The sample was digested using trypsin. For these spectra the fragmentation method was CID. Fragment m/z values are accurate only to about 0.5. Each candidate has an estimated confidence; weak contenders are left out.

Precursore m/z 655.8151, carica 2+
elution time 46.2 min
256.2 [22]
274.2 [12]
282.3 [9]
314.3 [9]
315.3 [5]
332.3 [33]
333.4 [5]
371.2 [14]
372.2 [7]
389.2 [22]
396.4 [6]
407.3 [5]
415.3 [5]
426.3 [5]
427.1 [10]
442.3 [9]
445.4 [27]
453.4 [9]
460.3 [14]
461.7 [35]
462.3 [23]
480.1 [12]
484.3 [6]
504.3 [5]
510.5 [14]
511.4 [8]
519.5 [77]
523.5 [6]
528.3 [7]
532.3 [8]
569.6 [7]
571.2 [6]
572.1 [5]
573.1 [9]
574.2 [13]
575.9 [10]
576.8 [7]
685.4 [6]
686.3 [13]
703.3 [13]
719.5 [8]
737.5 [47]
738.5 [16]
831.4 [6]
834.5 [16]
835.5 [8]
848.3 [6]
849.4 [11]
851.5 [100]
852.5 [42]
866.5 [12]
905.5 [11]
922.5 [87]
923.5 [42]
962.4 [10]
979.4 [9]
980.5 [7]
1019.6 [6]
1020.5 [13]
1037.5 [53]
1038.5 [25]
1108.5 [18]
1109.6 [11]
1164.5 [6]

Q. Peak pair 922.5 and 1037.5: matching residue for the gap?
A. Gap of 115.0 observed, consistent with residue mass 115.0 for aspartate (D).

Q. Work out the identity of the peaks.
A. [(256.2, "b3-18"), (274.2, "b3"), (314.3, "y2-18"), (332.3, "y2"), (371.2, "b4-18"), (389.2, "b4"), (426.3, "y6^2+"), (442.3, "b5-18"), (445.4, "y3"), (460.3, "b5"), (461.7, "y7^2+"), (510.5, "y8-18^2+"), (519.5, "y8^2+"), (574.2, "b6"), (685.4, "b7-18"), (686.3, "b7-17"), (703.3, "b7"), (737.5, "y5"), (738.5, "y5 13C"), (834.5, "y6-17"), (835.5, "y6-17 13C"), (848.3, "b8-18"), (849.4, "b8-17"), (851.5, "y6"), (852.5, "y6 13C"), (866.5, "b8"), (905.5, "y7-17"), (922.5, "y7"), (923.5, "y7 13C"), (962.4, "b9-17"), (979.4, "b9"), (980.5, "b9 13C"), (1019.6, "y8-18"), (1020.5, "y8-17"), (1037.5, "y8"), (1038.5, "y8 13C"), (1108.5, "y9"), (1109.6, "y9 13C"), (1164.5, "b10")]

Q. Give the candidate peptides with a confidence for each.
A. DSADANEYLK[Carbamidomethyl]K (0.90)

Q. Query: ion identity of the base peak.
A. You are looking at y6 at m/z 851.5, which corresponds to the last 6 residues (NEYLKK), charge 1+.

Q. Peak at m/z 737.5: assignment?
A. m/z 737.5 is due to y5, that is, the last 5 residues (EYLKK), charge 1+.